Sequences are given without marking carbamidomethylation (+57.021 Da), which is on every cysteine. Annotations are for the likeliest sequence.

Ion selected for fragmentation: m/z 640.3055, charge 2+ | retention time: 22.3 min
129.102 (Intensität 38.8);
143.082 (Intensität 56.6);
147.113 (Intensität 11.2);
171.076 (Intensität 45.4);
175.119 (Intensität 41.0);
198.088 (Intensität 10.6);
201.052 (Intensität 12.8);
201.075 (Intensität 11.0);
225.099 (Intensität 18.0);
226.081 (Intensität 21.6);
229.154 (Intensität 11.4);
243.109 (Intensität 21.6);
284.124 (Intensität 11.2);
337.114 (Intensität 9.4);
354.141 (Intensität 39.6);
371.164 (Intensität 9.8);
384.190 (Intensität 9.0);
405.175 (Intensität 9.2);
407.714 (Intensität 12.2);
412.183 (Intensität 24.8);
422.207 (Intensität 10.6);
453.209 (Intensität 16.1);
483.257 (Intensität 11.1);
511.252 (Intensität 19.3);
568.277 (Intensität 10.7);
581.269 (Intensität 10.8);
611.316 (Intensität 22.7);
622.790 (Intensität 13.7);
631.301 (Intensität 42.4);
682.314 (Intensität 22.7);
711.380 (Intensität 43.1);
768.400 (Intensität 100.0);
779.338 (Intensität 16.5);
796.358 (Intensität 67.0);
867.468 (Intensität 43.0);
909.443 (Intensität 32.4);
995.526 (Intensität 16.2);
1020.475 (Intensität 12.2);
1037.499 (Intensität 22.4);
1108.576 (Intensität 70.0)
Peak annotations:
175.119 → y1 +R
453.209 → y3 +YD
581.269 → y4 +Q
682.314 → y5 +T
796.358 → y6 +N
909.443 → y7 +I
1037.499 → y8 +Q
243.109 → b2 +QN
371.164 → b3 +Q
779.338 → y6-17
1020.475 → y8-17
225.099 → b2-18
226.081 → b2-17
354.141 → b3-17
631.301 → precursor-18^2
Putative IDs: {"QNQINTQYDR": 0.99}
Modifications: none
Elemental formula: C52H82N18O20
Monoisotopic mass: 1278.5953 Da
Precursor error: +0.9 ppm
Share of listed intensity explained: 38%
Backbone bonds with an ion: 7 of 9
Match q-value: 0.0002
From protein: Spectrin alpha chain (GEV33_009626, A0A8J6HEM6)
Order not fixed by the main ion series: Q1-N2, Y8-D9

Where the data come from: In terms of species, the sample is from Tenebrio molitor. Gonad proteins digested to peptides; EASY-nLC 1200 with C18 trap and 15 cm analytical column, 120-min gradient, Q Exactive HF, data-dependent acquisition. Sample conditions: material: ovary; time: 1 days post-eclosion. Enzyme used for proteolysis: trypsin. Precursors were fragmented using HCD; instrument: Q Exactive HF.